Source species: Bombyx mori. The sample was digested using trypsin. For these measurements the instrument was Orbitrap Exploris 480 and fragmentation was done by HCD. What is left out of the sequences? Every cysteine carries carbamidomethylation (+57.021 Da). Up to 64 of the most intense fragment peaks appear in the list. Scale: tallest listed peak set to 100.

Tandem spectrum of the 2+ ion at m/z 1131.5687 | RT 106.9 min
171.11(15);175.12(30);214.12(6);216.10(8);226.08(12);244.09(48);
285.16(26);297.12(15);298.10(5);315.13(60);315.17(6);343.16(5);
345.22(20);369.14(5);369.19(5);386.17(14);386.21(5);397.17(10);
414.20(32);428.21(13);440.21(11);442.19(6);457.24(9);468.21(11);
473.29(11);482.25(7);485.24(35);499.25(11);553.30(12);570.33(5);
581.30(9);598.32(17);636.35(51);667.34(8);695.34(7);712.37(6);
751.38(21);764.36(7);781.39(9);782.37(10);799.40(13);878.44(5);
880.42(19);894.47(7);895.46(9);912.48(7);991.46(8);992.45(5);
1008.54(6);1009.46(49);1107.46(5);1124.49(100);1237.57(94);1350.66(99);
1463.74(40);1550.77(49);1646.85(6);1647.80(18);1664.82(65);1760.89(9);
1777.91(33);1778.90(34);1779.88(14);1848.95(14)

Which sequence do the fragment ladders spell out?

Precursor m/z = 1131.5687, charge = 2+, neutral mass = 2261.123 Da.

y ions, from the C-terminus, starting at water plus a proton (19.018):
y1 175.12: +156.10 = R
y3 345.22: +170.10 = possibly A + V, or G + L/I (order not shown)
y4 473.29: +128.07 = Q
y5 636.35: +163.06 = Y
y6 751.38: +115.03 = D
y7 880.42: +129.04 = E
y8 1009.46: +129.04 = E
y9 1124.49: +115.03 = D
y10 1237.57: +113.08 = L/I
y11 1350.66: +113.09 = L/I
y12 1463.74: +113.08 = L/I
y13 1550.77: +87.03 = S
y14 1664.82: +114.05 = N
y15 1777.91: +113.09 = L/I
y16 1848.95: +71.04 = A
From the final y ion to the full peptide (MH+): 413.18 = unidentified residues

b series read N-terminus first; origin at a proton (1.007):
b2 171.11: +170.10 = possibly A + V, or G + L/I (order not shown)
b3 285.16: +114.05 = N
b4 414.20: +129.04 = E
b5 485.24: +71.04 = A
b6 598.32: +113.08 = L/I
b7 712.37: +114.05 = N
b8 799.40: +87.03 = S
b9 912.48: +113.08 = L/I

The steps fix {170.10}NEALNSLLLDEEDYQ{170.10}R, where a mass stands for residues that they leave open. Mass does not tell L from I, so L stands for either.

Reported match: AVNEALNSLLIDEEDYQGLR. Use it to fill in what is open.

- AV: calculated 170.106, observed 170.10
- GL: calculated 170.106, observed 170.10
Whole peptide: calculated 2261.118 Da, measured 2261.123.

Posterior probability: 0.99
Fragment assignments: y1 175.12; y3 345.22; y4 473.29; y5 636.35; y6 751.38; y7 880.42; y8 1009.46; y9 1124.49; y10 1237.57; y11 1350.66; y12 1463.74; y13 1550.77; y14 1664.82; y15 1777.91; y16 1848.95; b2 171.11; b3 285.16; b4 414.20; b5 485.24; b6 598.32; b7 712.37; b8 799.40; b9 912.48; y9-NH3 1107.46; y14-NH3 1647.80; b4-NH3 397.17; b5-NH3 468.21; b6-NH3 581.30; b7-NH3 695.34; b8-NH3 782.37; b9-H2O 894.47; b9-NH3 895.46; b10-NH3 1008.54; a5 457.24; a6 570.33; int VN 214.12; int NE-CO 216.10; int NE-H2O 226.08; int NE 244.09; int NEA-H2O 297.12; int NEA 315.13; int LNS 315.17; int VNE 343.16